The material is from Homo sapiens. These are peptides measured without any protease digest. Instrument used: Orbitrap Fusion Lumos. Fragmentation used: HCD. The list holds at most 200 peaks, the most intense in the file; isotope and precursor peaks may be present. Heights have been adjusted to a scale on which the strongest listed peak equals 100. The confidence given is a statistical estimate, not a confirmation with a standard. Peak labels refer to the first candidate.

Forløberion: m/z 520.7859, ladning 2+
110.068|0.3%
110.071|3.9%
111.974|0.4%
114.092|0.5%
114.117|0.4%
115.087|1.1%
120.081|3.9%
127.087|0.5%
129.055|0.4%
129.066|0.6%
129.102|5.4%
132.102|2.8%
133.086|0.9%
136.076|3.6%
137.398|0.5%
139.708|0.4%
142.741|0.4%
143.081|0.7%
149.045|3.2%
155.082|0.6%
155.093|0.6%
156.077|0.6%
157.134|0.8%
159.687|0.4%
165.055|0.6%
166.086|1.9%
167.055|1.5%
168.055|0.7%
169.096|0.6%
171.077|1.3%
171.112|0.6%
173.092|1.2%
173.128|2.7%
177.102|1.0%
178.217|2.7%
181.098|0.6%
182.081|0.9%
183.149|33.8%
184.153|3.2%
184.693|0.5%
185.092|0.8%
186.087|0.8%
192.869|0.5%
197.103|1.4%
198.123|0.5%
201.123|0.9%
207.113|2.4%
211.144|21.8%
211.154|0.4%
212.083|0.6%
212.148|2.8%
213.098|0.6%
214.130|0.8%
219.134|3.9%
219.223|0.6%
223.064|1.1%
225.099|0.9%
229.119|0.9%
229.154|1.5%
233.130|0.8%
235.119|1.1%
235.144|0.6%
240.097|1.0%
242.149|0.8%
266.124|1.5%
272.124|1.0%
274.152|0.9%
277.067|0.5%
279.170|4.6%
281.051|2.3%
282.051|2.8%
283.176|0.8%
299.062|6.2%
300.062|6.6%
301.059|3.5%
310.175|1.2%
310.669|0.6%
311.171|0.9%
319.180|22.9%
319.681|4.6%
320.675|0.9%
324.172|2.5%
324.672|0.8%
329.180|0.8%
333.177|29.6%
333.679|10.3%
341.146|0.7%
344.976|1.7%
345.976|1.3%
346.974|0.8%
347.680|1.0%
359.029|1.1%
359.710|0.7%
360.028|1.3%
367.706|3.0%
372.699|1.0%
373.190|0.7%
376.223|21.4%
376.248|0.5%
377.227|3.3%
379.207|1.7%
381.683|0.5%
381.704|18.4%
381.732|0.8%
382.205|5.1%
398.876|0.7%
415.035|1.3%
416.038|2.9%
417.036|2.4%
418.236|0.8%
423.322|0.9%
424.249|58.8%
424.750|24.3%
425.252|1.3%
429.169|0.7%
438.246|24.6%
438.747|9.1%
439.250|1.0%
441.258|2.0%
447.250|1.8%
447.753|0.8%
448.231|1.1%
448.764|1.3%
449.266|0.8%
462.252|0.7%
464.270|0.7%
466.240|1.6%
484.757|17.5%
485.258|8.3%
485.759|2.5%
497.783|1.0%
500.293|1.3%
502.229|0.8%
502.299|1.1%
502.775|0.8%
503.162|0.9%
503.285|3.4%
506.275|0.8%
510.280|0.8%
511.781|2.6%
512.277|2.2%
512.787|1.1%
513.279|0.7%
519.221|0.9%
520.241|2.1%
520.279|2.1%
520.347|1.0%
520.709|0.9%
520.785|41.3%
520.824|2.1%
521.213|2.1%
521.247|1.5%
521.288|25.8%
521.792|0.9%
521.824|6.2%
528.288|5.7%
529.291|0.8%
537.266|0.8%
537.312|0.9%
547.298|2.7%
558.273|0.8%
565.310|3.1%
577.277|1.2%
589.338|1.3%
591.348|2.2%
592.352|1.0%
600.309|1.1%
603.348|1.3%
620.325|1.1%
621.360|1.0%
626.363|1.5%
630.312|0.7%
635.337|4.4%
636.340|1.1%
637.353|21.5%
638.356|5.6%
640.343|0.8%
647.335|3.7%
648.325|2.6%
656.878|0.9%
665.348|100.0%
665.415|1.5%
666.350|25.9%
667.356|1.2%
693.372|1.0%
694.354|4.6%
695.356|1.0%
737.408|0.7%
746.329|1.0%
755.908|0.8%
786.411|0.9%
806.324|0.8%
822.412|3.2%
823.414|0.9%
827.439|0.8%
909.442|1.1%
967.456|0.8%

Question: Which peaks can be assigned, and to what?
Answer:
166.086: y1 +F
279.170: y2 +I
376.223: y3 +P
600.309: y5 +SH
827.439: y7 +LN
214.130: b2 +GR
441.258: b4 +LN
528.288: b5 +S
665.348: b6 +H
333.177: b6(2+)
381.704: b7(2+) +P
438.246: b8(2+) +I
197.103: b2-NH3
510.280: b5-H2O
647.335: b6-H2O
648.325: b6-NH3
324.172: b6-H2O(2+)
372.699: b7-H2O(2+)
373.190: b7-NH3(2+)
500.293: a5
637.353: a6
511.781: parent-H2O(2+)
512.277: parent-NH3(2+)
520.785: parent(2+)
183.149: internal PI-CO
211.144: internal PI
225.099: internal SH
235.119: internal HP
110.071: immonium H
120.081: immonium F
184.153: internal PI-CO M+1
212.148: internal PI M+1
324.672: b6-H2O(2+) M+1
333.679: b6(2+) M+1
377.227: y3 M+1
382.205: b7(2+) M+1
438.747: b8(2+) M+1
439.250: b8(2+) M+2
529.291: b5 M+1
638.356: a6 M+1
666.350: b6 M+1
667.356: b6 M+2

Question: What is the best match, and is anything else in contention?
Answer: GRLNSHPIF (confidence 99%)